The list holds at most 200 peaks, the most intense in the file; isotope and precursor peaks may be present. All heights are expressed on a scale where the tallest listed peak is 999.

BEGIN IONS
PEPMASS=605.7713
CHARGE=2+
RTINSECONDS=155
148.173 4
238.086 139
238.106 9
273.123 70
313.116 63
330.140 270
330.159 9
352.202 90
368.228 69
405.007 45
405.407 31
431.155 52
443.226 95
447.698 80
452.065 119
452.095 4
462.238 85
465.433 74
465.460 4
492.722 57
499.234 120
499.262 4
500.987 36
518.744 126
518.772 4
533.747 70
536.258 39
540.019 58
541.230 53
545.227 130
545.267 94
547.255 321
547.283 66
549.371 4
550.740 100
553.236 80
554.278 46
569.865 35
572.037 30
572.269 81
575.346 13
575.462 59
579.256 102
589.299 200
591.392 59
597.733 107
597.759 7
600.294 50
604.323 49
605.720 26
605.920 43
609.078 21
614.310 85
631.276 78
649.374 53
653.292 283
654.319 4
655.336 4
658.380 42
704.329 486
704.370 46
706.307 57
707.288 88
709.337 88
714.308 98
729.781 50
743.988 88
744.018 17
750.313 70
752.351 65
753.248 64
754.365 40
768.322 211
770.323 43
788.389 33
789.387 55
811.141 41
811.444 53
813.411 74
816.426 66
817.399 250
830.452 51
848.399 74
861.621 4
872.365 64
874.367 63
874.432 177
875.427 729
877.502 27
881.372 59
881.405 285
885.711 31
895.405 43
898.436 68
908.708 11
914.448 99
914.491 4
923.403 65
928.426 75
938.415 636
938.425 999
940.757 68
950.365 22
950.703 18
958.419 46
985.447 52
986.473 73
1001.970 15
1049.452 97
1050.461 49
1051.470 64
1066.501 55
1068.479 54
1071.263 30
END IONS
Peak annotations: 938.425 is y8+; 881.405 is y7+; 653.292 is y5+; 330.140 is b3+; 768.322 is y6+; 589.299 is y5-CH4SO+; 874.432 is y8-CH4SO+; 1049.452 is y9-NH3+; 443.226 is b4+; 273.123 is b2+; 533.747 is y9++; 750.313 is y6-H2O+; 1051.470 is y9-NH3+ M+2; 313.116 is b3-NH3+; 1066.501 is y9+; 541.230 is b5-NH3+; 1050.461 is y9-NH3+ M+1
Candidates:
* (+57.02)-SQGIDTM(+15.99)ETR: 85%
* none of these: 15%
Mods: carbamidomethylation on the N-terminus and oxidation on M7
Error: -1.3 ppm
Intensity explained: 30%
Cleavages seen: 5 of 9
Measured neutral mass: 1209.528 Da

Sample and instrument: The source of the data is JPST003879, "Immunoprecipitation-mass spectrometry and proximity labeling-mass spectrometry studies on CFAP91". The biological material was derived from Mus musculus. Sample conditions: method: nanoLC-MS/MS, timsTOF Pro. The sample was digested using trypsin.